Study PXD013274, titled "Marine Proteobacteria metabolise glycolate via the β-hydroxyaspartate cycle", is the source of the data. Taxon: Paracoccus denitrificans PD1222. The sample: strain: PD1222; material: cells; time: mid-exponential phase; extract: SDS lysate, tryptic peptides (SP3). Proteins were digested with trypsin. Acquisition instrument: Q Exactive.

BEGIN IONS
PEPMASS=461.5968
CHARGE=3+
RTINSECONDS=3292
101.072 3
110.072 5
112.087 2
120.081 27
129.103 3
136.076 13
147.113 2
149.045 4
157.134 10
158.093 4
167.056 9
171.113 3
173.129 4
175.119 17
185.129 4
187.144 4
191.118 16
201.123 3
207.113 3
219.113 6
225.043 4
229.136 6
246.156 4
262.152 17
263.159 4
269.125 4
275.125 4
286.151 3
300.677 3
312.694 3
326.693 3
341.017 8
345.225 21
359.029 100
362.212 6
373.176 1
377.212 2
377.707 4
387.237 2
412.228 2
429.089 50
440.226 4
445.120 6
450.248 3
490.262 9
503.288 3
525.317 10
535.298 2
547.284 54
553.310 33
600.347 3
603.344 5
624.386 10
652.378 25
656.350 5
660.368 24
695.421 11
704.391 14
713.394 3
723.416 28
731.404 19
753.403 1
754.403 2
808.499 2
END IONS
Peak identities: imm. R-NH3 (112.087); y(1)-NH3 (158.093); y(1) (175.119); y(2) (246.156); b(2)-NH3 (269.125); b(2) (286.151); b(6)++ (326.693); y(3) (345.225); b(7)++ (362.212); a(4) (412.228); b(4) (440.226); a(5) (525.317); b(5)-H2O (535.298); y(5) (547.284); b(5) (553.310); a(6) (624.386); b(6) (652.378); y(6) (660.368); a(7) (695.421); y(7)-H2O (713.394); b(7) (723.416); y(7) (731.404)
First choice: ERPGLVALSDVAR
P(correct): 0.99
Alternative assignments: none found
Mass error: +0.6 ppm
Matched intensity: 43%
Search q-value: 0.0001
From protein: Single-stranded-DNA-specific exonuclease RecJ (Pden_1877, A1B378)
Location: 266-278
Taxon: Paracoccus denitrificans
Measured neutral mass: 1381.769 Da
Residues whose order the peaks leave open: E1-R2, P3-G4, S9-D10